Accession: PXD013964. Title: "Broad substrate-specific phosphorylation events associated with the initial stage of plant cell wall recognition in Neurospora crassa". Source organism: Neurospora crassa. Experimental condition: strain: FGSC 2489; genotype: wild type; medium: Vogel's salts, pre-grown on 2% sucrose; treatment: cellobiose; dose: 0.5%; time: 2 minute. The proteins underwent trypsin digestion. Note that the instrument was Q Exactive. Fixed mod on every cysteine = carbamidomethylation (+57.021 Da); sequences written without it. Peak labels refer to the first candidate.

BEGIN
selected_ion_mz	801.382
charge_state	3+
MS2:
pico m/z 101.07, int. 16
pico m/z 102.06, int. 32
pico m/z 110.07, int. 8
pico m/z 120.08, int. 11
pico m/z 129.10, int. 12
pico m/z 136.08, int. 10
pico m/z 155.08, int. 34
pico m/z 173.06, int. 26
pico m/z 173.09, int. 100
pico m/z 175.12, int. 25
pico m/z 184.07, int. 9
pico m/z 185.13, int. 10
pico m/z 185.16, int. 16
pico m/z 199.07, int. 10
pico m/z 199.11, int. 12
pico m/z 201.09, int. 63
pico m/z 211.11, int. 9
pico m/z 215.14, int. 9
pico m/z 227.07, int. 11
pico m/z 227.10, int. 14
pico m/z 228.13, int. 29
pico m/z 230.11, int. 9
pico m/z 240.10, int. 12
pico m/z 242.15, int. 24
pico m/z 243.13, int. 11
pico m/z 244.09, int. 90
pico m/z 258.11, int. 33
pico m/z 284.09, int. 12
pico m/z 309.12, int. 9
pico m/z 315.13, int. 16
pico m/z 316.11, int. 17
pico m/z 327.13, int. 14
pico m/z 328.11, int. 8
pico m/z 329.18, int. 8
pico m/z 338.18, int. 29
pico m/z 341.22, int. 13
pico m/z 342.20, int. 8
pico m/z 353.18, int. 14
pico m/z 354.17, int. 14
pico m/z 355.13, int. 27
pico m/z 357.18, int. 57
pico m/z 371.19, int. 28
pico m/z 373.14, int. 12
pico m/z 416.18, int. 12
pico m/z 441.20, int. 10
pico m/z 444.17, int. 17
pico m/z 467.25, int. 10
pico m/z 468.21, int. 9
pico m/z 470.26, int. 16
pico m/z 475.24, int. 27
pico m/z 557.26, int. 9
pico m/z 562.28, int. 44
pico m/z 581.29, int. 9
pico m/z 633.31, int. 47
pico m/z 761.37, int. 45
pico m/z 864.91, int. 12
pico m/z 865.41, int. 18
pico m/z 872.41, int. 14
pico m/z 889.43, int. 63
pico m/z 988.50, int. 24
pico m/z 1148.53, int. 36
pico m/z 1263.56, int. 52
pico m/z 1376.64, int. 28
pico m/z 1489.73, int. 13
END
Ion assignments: {"y1 +R": 175.12, "y2 +Y": 338.18, "y3 +H": 475.24, "y4 +S": 562.28, "y5 +A": 633.31, "y6 +Q": 761.37, "y7 +Q": 889.43, "y8 +V": 988.50, "y9 +C": 1148.53, "y10 +D": 1263.56, "y11 +L": 1376.64, "y12 +L": 1489.73, "b2 +AE": 201.09, "b3 +D": 316.11, "b4 +G": 373.14, "b5 +A": 444.17, "b6 +L": 557.26, "y7-NH3": 872.41, "y14-H2O^2+": 864.91, "y14-NH3^2+": 865.41, "b4-H2O": 355.13, "a2": 173.09, "a5": 416.18, "int. DG": 173.06, "int. AL": 185.13, "int. VQ": 228.13, "int. QE-CO": 230.11, "int. QE-H2O": 240.10, "int. GAL": 242.15, "int. DGA": 244.09, "int. QE": 258.11, "int. LVQ": 341.22, "int. QEL-H2O": 353.18, "int. VQE": 357.18, "int. QEL": 371.19, "int. LVQE": 470.26, "immonium Q": 101.07, "immonium E": 102.06, "immonium H": 110.07, "immonium Y": 136.08}
Proposed peptides:
1. AEDGALVQELLDCVQQASHYR [0.99]
Modifications: only the fixed ones
Chemical formula: C101H160N30O36S
Calculated mass: 2401.1332 Da
Bond coverage: 17 of 20
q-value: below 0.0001
Taxon: Neurospora crassa
Observed mass: 2401.124 Da
Residues the ladder does not order: A1-E2, V7-E9